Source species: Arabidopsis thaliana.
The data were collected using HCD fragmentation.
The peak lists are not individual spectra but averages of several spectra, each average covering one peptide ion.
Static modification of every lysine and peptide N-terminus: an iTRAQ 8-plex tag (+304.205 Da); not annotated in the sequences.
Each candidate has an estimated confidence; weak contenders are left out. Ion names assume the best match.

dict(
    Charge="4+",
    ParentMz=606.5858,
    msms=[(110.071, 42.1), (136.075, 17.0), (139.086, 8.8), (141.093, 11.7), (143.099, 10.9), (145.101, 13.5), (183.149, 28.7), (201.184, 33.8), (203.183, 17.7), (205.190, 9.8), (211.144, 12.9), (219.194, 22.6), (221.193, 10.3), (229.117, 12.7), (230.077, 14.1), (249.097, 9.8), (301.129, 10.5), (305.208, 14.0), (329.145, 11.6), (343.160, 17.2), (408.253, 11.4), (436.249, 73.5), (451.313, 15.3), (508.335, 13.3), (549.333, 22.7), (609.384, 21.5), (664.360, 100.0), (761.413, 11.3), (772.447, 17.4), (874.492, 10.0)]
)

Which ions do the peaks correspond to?
- y1 +K, 451.313
- y2 +G, 508.335
- y3 +T, 609.384
- y4 +Y, 772.447
- b1 +M, 436.249
- b2 +I, 549.333
- b3 +D, 664.360
- b4 +P, 761.413
- b5 +L, 874.492
- a1, 408.253
- int. PL-CO, 183.149
- int. PL, 211.144
- int. ID, 229.117
- int. ND, 230.077
- int. HY, 301.129
- int. VND, 329.145
- int. NDL, 343.160
- H immonium, 110.071
- Y immonium, 136.075
- whole tag, 305.208

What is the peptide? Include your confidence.
MIDPLVNDLAQHYTGK (prob. 99%)

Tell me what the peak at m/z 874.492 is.
The m/z 874.492 peak is b5, meaning the first 5 residues (MIDPL), charge 1+.

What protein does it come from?
Thioredoxin M2, chloroplastic (TRXM2, Q9SEU8), residues 115 to 130.

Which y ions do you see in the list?
y1, y2, y3 and y4.